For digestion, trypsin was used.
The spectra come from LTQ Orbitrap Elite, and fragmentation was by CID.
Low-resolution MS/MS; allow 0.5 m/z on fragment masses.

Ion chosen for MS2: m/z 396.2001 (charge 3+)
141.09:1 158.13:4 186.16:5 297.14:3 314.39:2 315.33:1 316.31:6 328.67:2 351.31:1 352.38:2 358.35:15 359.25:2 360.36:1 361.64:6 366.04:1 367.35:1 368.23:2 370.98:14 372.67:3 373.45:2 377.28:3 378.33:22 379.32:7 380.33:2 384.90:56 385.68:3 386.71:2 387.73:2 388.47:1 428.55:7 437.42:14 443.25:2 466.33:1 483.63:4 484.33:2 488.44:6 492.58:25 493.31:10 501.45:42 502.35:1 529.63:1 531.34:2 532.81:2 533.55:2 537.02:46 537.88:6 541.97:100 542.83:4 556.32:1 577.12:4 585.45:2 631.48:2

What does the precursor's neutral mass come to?
1185.578 Da = 3 × (m/z − 1.00728).

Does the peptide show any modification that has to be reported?
None.

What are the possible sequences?
NAQELFEHAK
Estimated confidence: high
Competing matches: n/a

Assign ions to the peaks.
537.02 (y9++) | 501.45 (y8++) | 492.58 (y8-H2O++ or y8-NH3++) | 358.35 (y9+++) | 437.42 (y7++) | 316.31 (y5++) | 186.16 (b2) | 158.13 (a2) | 372.67 (y6++) | 297.14 (b3-NH3) | 631.48 (y5) | 484.33 (y4)

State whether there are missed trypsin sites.
No missed sites.

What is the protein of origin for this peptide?
Polysaccharide deacetylase (pdaA_6, A0AB74R4C1), residues 240 to 249 (other genes whose proteins hold it: 3).

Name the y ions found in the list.
y4, y5, y6, y7, y8 and y9.

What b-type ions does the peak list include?
b2.